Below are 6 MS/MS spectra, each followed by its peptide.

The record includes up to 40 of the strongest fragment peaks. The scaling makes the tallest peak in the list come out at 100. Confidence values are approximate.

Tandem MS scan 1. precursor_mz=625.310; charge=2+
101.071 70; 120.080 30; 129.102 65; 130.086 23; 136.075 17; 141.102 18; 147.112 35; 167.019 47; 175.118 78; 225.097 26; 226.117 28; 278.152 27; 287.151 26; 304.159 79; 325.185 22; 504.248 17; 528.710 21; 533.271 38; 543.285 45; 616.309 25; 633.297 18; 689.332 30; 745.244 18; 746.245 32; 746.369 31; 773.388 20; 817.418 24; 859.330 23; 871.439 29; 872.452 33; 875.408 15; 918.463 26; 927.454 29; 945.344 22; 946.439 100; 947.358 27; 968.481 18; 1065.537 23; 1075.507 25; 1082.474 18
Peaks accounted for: y8 (946.439), y2 (304.159), y1 (175.118), b6 (746.369), F immonium (120.080), b2-NH3 (287.151), prec-H2O 2+ (616.309), b9 (1075.507), b7 (817.418), b5 (633.297), b4 (504.248), y7 (875.408)
Top candidate: FRAEELAEER - 99%
Mods: none | Molecular formula: C53H84N16O19 | Bonds covered: 8 of 9 | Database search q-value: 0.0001 | Protein: ATP-dependent protease ATPase subunit HslU (hslU, Q9KNQ7) | Precursor neutral mass: 1248.605 Da | Residues whose order the peaks leave open: F1-R2

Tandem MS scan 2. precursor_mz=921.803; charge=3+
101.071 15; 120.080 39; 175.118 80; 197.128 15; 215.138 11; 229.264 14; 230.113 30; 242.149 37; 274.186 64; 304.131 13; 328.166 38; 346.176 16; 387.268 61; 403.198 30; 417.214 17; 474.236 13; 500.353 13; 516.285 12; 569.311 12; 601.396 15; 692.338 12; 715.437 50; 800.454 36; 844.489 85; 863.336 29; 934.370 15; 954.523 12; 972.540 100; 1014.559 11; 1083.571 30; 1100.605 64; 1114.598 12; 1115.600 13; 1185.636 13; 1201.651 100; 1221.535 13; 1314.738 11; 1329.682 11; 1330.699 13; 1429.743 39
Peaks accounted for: y8 (972.540), y10 (1201.651), y7 (844.489), y1 (175.118), y2 (274.186), y9 (1100.605), y3 (387.268), y6 (715.437), y12 (1429.743), F immonium (120.080), b3-H2O (328.166), internal AVA (242.149), internal TMAV (403.198), y9-NH3 (1083.571), internal TQ (230.113), b4 (417.214), b3 (346.176), b2-H2O (197.128), y5 (601.396), Q immonium (101.071), internal TMA (304.131), b12 (1221.535), y4 (500.353), b6-H2O (569.311), b5 (516.285), y8-H2O (954.523), y11 (1314.738), b2 (215.138)
Top candidate: ITMAVAGFGDEEIDITQQENTLIVR - 99%
Mods: none | Molecular formula: C119H195N31O42S | Bonds covered: 17 of 24 | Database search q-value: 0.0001 | Protein: 16 kDa heat shock protein A (VC_0018, Q9KVX0) | Precursor neutral mass: 2762.387 Da | Residues whose order the peaks leave open: I1-T2, A6-E12

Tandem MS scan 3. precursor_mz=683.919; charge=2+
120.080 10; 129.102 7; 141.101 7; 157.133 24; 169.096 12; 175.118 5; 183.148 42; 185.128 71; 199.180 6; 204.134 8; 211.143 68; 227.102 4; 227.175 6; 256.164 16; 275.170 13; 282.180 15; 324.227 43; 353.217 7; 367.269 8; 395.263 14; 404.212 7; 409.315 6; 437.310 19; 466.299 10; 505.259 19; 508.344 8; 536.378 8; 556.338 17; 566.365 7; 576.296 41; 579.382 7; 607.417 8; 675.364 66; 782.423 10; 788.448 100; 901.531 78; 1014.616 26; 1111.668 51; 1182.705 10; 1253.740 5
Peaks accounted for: y8 (788.448), y9 (901.531), b2 (185.128), internal PL (211.143), y7 (675.364), y11 (1111.668), internal PLI (324.227), internal PL-CO (183.148), y6 (576.296), y10 (1014.616), a2 (157.133), y5 (505.259), internal PLII (437.310), y11 2+ (556.338), b3 (256.164), internal APL (282.180), internal APLI (395.263), y3 (275.170), internal AP (169.096), b5 (466.299), y12 (1182.705), internal PLIIV (536.378), y2 (204.134), internal PLIIVA (607.417), y1-H2O (129.102), y4 (404.212), b6 (579.382), b4 (353.217), internal AP-CO (141.101), internal LI-CO (199.180), internal LI (227.175), y13 (1253.740)
Top candidate: LAAPLIIVATEAGK - 99%
Mods: none | Molecular formula: C63H111N15O18 | Bonds covered: 12 of 13 | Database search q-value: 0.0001 | Protein: Pyruvate kinase (VC_0485, Q9KUN0) | Precursor neutral mass: 1365.823 Da | Residues whose order the peaks leave open: G13-K14

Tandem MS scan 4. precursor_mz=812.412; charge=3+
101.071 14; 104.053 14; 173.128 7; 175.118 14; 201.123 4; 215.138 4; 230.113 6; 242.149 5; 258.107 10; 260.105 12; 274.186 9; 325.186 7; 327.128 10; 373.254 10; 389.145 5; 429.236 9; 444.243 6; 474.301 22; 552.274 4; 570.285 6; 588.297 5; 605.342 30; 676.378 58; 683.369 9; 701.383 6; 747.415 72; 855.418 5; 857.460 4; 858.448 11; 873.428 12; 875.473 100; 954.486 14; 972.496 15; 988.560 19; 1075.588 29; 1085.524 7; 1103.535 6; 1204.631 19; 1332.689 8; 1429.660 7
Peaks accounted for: y8 (875.473), y7 (747.415), y6 (676.378), y5 (605.342), y10 (1075.588), y4 (474.301), y11 (1204.631), y9 (988.560), b10 (972.496), Q immonium (101.071), M immonium (104.053), b10-H2O (954.486), y1 (175.118), b9 (873.428), internal MQ (260.105), y8-NH3 (858.448), internal QE (258.107), y3 (373.254), b7-H2O (683.369), y2 (274.186), y8-H2O 2+ (429.236), y12 (1332.689), b3-H2O (325.186), b11-H2O (1085.524), b14-H2O (1429.660), internal SL-CO (173.128), b6-H2O (570.285), b4 (444.243), b11 (1103.535), internal TQ (230.113), b7 (701.383), b9-H2O (855.418), internal IQ (242.149), internal MQE (389.145), b6 (588.297), y8-H2O (857.460), internal SL (201.123), b2 (215.138)
Top candidate: LTQTGSLGDVMQESIQAAMTVVR - 99%
Mods: none | Molecular formula: C101H175N29O36S2 | Bonds covered: 18 of 22 | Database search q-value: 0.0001 | Protein: Lon protease (lon, Q9KQS8) | Precursor neutral mass: 2434.214 Da | Residues whose order the peaks leave open: L1-T2, Q3-T4, G5-S6, G8-D9

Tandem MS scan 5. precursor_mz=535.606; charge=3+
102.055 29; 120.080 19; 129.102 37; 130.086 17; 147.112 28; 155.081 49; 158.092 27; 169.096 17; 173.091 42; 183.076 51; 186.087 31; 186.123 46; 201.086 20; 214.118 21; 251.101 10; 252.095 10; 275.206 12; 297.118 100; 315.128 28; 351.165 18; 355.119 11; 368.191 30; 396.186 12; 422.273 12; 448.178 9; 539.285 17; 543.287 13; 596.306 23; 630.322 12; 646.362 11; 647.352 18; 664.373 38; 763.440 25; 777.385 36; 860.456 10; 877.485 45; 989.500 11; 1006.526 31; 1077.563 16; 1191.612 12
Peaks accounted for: b3-H2O (297.118), b2-H2O (183.076), internal NV-CO (186.123), y7 (877.485), a2 (173.091), y5 (664.373), y1-H2O (129.102), internal AN (186.087), y8 (1006.526), a1 (102.055), b3 (315.128), y1 (147.112), internal AN-CO (158.092), y6 (763.440), y10 2+ (596.306), internal NV (214.118), b2 (201.086), F immonium (120.080), y5-NH3 (647.352), y9 2+ (539.285), y1-NH3 (130.086), y9 (1077.563), y2 (275.206), b4-H2O (396.186), y3 (422.273), y10 (1191.612), y8-NH3 (989.500), y7-NH3 (860.456)
Top candidate: EANVNAENVQNFKK - 99%
Mods: none | Molecular formula: C68H109N21O24 | Bonds covered: 11 of 13 | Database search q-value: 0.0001 | Protein: Probable D-methionine-binding lipoprotein MetQ (metQ, Q9KTJ7) | Precursor neutral mass: 1603.796 Da | Residues whose order the peaks leave open: E1-A2, Q10-N11

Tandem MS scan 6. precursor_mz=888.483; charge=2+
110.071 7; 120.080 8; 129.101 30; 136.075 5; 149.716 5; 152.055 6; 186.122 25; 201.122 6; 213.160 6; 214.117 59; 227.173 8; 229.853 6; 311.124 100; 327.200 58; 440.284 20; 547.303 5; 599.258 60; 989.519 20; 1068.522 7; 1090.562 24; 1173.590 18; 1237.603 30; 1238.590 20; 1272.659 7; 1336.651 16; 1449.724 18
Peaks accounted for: b2 (214.117), b3 (327.200), y12 (1237.603), y1-H2O (129.101), a2 (186.122), y11 (1090.562), b4 (440.284), y10 (989.519), internal IL (227.173), internal VI (213.160), internal TV (201.122), y5 (547.303)
Top candidate: NVILVM(ox)TTNAGVAETVK - 90%
Mods: oxidation on M6 | Molecular formula: C76H134N20O26S | Bonds covered: 7 of 16 | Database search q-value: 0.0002 | Protein: ATP-dependent Clp protease, ATP-binding subunit ClpA (VC_1144, Q9KSW2) | Precursor neutral mass: 1774.951 Da | Residues whose order the peaks leave open: N1-V2, T8-V12, A13-K17

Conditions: The sample was obtained from Vibrio cholerae O1 biovar El Tor str. N16961. Co-immunoprecipitation proteomics to identify proteins binding the small protein VcdP in Vibrio cholerae. Wild-type cells carrying an empty vector control or a SPA-tagged VcdP over-expression plasmid were pulled down with anti-FLAG antibody, in three replicates each. The sample: material: cell lysate immunoprecipitate; genotype: wild type with SPA-tagged vcdP over-expression plasmid; treatment: anti-FLAG pull-down; medium: LB; time: mid-log phase. Proteins were proteolysed with trypsin. MS instrument: Q Exactive Plus | fragmentation: HCD.